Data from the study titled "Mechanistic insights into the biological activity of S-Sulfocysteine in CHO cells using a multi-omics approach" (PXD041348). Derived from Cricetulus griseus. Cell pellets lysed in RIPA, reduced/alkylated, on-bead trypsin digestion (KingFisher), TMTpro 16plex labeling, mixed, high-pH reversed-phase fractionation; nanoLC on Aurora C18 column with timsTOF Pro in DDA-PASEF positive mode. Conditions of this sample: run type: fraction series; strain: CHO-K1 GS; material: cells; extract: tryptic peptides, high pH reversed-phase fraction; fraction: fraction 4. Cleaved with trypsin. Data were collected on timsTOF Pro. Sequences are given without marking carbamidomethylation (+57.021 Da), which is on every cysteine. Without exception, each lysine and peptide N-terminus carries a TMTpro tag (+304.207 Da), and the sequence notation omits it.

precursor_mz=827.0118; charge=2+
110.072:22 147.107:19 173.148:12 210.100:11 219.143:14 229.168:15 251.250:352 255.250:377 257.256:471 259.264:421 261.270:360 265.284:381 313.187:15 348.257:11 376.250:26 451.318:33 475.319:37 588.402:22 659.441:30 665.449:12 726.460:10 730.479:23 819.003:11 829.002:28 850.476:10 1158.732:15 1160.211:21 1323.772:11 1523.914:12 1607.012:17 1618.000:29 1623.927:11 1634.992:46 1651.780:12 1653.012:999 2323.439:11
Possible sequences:
1) AVLAANGSTLK (prob. 90%)
Mods: only the fixed ones
Formula: C61[13C]14H131N15[15N]4O21
Monoisotopic mass: 1652.0118 Da
Explained intensity: 31%
Backbone bonds with an ion: 7 of 10
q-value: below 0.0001
Measured neutral mass: 1652.009 Da
Residues whose order the peaks leave open: N6-S8, T9-L10
Fragment assignments:
m/z 451.318: y1 +K
m/z 665.449: y3 +TL
m/z 376.250: b1 +A
m/z 475.319: b2 +V
m/z 588.402: b3 +L
m/z 659.441: b4 +A
m/z 730.479: b5 +A
m/z 348.257: a1
m/z 1653.012: precursor